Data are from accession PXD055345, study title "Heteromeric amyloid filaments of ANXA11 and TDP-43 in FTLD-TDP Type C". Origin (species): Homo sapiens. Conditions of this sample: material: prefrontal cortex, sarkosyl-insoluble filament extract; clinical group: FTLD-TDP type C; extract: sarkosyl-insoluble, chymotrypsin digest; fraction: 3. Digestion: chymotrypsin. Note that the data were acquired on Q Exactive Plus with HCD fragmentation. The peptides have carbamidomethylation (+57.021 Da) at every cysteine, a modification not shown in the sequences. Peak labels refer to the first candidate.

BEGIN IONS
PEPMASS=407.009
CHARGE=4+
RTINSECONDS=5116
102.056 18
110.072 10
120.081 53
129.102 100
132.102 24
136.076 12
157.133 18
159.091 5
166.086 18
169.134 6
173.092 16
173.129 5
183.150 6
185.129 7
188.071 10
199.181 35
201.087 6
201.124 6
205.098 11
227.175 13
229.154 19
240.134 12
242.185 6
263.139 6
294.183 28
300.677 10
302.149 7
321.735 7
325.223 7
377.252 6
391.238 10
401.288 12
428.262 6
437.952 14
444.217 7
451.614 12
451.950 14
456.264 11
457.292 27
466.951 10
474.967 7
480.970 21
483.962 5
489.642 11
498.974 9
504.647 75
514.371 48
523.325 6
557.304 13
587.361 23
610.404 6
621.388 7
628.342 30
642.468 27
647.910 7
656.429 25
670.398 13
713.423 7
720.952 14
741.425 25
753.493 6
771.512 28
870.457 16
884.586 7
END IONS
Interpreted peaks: 132.102: y1 +L, 401.288: y3 +RL, 514.371: y4 +I, 642.468: y5 +K, 321.735: y5++, 771.512: y6 +E, 884.586: y7 +I, 656.429: y11++, 437.952: y11+++, 720.952: y12++ +E, 480.970: y12+++, 504.647: y13+++ +A, 185.129: b2 +IA, 557.304: b5 +ESR, 670.398: b6 +I, 741.425: b7 +A, 227.175: y2-H2O, 753.493: y6-H2O, 377.252: y6-H2O++, 647.910: y11-NH3++, 157.133: a2, 428.262: int(SRIA), 444.217: int(AESR), 102.056: immonium E
Possible identities: {"IAESRIAIEKIRLL": 0.99}
Chemical formula: C73H133N21O20
Bonds covered: 11 of 13
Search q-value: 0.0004
Source protein: Acyl-CoA dehydrogenase family member 11 (ACAD11, Q709F0)
Location: 674-687
Taxon: Homo sapiens
Observed mass: 1624.007 Da